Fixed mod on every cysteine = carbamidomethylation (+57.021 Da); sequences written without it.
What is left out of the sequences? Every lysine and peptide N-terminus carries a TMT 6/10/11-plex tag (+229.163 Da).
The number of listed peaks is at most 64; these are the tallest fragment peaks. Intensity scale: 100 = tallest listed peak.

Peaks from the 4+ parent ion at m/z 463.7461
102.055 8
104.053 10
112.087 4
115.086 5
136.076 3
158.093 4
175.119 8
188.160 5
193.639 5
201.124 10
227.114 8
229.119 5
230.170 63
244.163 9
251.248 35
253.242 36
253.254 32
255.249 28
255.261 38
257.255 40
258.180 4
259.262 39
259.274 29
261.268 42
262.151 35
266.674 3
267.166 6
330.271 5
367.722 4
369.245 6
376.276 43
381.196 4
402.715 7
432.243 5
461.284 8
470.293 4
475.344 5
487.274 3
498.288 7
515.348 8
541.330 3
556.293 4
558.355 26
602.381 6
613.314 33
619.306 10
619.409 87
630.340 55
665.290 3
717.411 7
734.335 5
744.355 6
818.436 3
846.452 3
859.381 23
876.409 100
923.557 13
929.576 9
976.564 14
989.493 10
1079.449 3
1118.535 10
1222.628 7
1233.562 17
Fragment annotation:
376.276  y1
619.409  y3
367.722  y4(2+)
432.243  y5(2+)
976.564  y6
1222.628  y8
193.639  b1(2+)
630.340  b3
381.196  b4(2+)
876.409  b5
989.493  b6
1118.535  b7
1233.562  b8
515.348  y2-NH3
258.180  y2-NH3(2+)
602.381  y3-NH3
717.411  y4-NH3
846.452  y5-NH3
498.288  b2-NH3
613.314  b3-NH3
744.355  b4-NH3
859.381  b5-NH3
201.124  int DL-CO
229.119  int DL
102.055  imm. E
104.053  imm. M
112.087  imm. R-NH3
230.170  whole tag
Best match: REDMDLEDSRK [almost certain]
Molecular formula: C70[13C]8H132N20[15N]2O27S
Precursor mass error: -0.5 ppm
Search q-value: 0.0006
Source protein: Calcium-transporting ATPase (MGAL_10B034809, A0A8B6G4E0)
Residues: 573-583
Stretches of unproven order: E2-D3, S9-R10

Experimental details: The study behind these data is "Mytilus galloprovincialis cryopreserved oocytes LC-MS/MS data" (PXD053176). Biological source: Mytilus galloprovincialis. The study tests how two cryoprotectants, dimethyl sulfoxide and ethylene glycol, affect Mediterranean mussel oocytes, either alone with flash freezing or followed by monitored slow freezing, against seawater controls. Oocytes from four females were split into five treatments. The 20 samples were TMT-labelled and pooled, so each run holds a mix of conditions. Experimental condition: material: oocytes; multiplexed conditions: seawater control, DMSO 1.5 M, ethylene glycol 1.5 M, each cryoprotectant with flash freezing or monitored slow freezing; fraction: 2. Digest: trypsin. What were the spectra measured on? LTQ Orbitrap Elite.